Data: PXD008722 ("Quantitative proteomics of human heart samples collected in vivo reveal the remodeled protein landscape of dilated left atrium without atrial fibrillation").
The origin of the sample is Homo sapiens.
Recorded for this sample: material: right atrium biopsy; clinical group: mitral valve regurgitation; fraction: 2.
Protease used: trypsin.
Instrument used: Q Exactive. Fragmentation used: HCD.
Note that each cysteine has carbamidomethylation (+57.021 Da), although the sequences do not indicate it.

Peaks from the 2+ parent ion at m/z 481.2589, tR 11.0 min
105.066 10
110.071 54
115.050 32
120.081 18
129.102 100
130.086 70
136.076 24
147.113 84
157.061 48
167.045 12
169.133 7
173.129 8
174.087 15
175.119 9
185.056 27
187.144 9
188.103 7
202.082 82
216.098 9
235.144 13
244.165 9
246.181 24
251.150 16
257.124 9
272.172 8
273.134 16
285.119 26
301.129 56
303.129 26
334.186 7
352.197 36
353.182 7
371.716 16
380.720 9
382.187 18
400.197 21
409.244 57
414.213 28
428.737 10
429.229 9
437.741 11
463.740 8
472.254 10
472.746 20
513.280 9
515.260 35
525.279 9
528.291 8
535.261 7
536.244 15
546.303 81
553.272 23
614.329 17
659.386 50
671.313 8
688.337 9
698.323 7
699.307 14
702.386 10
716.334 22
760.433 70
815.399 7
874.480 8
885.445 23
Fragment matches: {"y1": 147.11, "y2": 246.18, "y3": 409.24, "y4": 546.30, "y5": 659.39, "y6": 760.43, "y6++": 380.72, "y7": 874.48, "y7++": 437.74, "b2": 202.08, "b3": 303.13, "b5": 553.27, "b6": 716.33, "b7": 815.40, "y1-H2O": 129.10, "y1-NH3": 130.09, "y4-H2O": 528.29, "y6-H2O++": 371.72, "y7-H2O++": 428.74, "y7-NH3++": 429.23, "b2-NH3": 185.06, "b3-H2O": 285.12, "b5-H2O": 535.26, "b5-NH3": 536.24, "b6-H2O": 698.32, "b6-NH3": 699.31, "a2": 174.09, "a5": 525.28, "a6": 688.34, "parent-H2O++": 472.25, "parent-NH3++": 472.75, "int NT-CO": 188.10, "int NT": 216.10, "int LH": 251.15, "int HY-CO": 273.13, "int HY": 301.13, "int TLH-H2O": 334.19, "int TLH": 352.20, "int HYV": 400.20, "int LHY": 414.21, "int LHYV": 513.28, "int TLHY": 515.26, "Imm-H": 110.07, "Imm-Y": 136.08}
Hits:
- SNTLHYVK - almost certain, 99%
Chemical formula: C43H68N12O13
Calculated monoisotopic mass: 960.5029 Da
Mass error: +0.4 ppm
Share of listed intensity explained: 82%
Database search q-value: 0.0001
Species: Homo sapiens
Measured neutral mass: 960.503 Da
Order not fixed by the main ion series: none